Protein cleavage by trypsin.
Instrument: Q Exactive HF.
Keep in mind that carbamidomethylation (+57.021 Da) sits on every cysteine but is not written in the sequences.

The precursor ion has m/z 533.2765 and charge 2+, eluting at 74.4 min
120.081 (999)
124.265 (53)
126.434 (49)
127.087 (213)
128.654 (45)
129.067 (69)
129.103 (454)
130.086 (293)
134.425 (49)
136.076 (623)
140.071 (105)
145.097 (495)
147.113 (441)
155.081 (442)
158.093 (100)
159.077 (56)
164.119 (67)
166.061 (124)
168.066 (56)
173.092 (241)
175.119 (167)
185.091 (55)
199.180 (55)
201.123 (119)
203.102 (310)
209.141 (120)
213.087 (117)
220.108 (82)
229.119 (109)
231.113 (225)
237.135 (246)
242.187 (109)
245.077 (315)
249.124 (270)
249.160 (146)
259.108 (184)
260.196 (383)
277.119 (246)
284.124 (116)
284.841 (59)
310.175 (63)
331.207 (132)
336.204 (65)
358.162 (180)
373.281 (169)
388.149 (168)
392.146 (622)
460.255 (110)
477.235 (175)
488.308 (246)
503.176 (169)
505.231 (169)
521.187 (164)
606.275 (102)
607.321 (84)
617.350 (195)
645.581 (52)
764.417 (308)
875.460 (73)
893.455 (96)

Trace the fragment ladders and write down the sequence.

Charge 2+ and m/z 533.2765 put the neutral mass of the precursor at 1064.538 Da.

y series read C-terminus first; origin at water plus a proton (19.018):
y1 147.113: +128.095 = K
y2 260.196: +113.083 = L/I
y3 373.281: +113.085 = L/I
y4 488.308: +115.027 = D
y5 617.350: +129.042 = E
y6 764.417: +147.067 = F
y7 893.455: +129.038 = E
How far from the last y ion to MH+? 172.09 = maybe A + T; order not shown

So far the sequence reads (172.09 Da)EFEDLLK, with masses in place of the unread parts. Any L could be I.

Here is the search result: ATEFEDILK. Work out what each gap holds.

The gap of 172.09 is AT, calculated 172.085.
The whole peptide comes to 1064.539 Da, against 1064.538 measured.

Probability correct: 99%
Fragment ions:
- Imm-F, 120.081
- y1-H2O, 129.103
- y1-NH3, 130.086
- a2, 145.097
- y1, 147.113
- b2-H2O, 155.081
- b2, 173.092
- y2-H2O, 242.187
- y2, 260.196
- b3-H2O, 284.124
- EDI internal, 358.162
- y3, 373.281
- FED internal, 392.146
- y4, 488.308
- FEDI internal, 505.231
- EFED internal, 521.187
- y5, 617.350
- y6, 764.417
- y7, 893.455
Further peaks fit a co-eluting peptide: VHVMSHALHYGTSVFEGVR, 4+, precursor 532.27. Ions: y1 175.119, b2 237.135, y3 331.207, b3 336.204, y4 460.255, y5 607.321, b8 875.460